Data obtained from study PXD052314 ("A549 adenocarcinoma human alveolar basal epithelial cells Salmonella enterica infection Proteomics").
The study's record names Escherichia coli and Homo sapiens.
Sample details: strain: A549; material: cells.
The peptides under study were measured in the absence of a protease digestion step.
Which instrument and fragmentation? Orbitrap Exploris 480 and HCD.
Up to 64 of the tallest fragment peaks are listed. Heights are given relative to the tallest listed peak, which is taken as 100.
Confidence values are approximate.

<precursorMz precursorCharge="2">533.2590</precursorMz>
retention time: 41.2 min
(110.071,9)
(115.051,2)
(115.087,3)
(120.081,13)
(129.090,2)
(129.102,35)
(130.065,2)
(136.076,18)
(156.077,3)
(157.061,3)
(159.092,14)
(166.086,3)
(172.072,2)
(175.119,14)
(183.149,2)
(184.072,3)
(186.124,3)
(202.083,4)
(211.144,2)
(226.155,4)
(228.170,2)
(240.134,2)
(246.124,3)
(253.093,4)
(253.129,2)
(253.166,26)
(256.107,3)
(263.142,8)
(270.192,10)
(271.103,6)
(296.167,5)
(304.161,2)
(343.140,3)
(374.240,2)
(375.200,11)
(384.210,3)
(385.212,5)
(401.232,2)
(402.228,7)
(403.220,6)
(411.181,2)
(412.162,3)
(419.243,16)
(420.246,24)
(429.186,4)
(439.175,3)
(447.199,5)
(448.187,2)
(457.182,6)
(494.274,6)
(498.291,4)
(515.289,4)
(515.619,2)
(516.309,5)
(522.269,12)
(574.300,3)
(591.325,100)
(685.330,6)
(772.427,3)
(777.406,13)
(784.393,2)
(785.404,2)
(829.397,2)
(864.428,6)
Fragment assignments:
mz,ion
175.119,y1
494.274,y4
591.325,y5
296.167,y5++
777.406,y6
864.428,y7
115.051,b2
202.083,b3
419.243,y3-H2O
574.300,y5-NH3
184.072,b3-H2O
271.103,b4-H2O
457.182,b5-H2O
263.142,int(YV)
136.076,imm Y
159.092,imm W
Sequence: GGSSWPGYVR 99%
Monoisotopic mass: 1064.5039 Da
Precursor mass error: -0.5 ppm
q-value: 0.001
Source protein: Heat shock protein beta-1 (HSPB1, P04792)
Location: 47-56
Species: Homo sapiens
Measured neutral mass: 1064.503 Da
Order taken from the database: G7-V9